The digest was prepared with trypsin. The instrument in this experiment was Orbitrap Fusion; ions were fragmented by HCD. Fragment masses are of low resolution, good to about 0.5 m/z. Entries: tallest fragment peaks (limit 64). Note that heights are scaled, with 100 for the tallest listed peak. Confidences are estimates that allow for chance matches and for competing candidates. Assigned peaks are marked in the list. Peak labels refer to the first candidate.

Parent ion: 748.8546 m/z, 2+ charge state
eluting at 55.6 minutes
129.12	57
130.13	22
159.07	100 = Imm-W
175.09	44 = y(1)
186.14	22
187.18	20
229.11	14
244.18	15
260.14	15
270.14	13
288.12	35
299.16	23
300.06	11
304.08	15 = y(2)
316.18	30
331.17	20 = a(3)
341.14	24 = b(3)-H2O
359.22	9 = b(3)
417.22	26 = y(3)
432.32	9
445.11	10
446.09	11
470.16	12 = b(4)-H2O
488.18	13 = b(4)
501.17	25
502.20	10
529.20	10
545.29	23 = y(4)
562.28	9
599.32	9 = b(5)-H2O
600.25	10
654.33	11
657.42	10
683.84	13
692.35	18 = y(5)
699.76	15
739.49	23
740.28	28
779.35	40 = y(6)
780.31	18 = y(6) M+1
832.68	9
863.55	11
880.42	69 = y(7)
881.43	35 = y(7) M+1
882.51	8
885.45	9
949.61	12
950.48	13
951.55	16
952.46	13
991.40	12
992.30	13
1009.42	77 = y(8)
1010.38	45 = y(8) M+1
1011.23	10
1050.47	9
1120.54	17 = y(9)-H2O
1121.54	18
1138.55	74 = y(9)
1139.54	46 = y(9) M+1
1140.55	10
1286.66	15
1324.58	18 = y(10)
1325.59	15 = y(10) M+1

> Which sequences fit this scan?
ATWEETSFQLER
Estimated probability: 0.99
Also possible: none

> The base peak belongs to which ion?
The peak at m/z 159.07 is assigned to Imm-W, which represents the immonium ion of tryptophan.

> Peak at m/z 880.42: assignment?
It is y(7) at m/z 880.42: the last 7 residues (TSFQLER), charge 1+.

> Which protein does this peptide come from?
Phosphoribosylformylglycinamidine synthase (pfas.S, A0A974BW58), residues 995 to 1006.

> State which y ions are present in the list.
y1, y2, y3, y4, y5, y6, y7, y8, y9 and y10.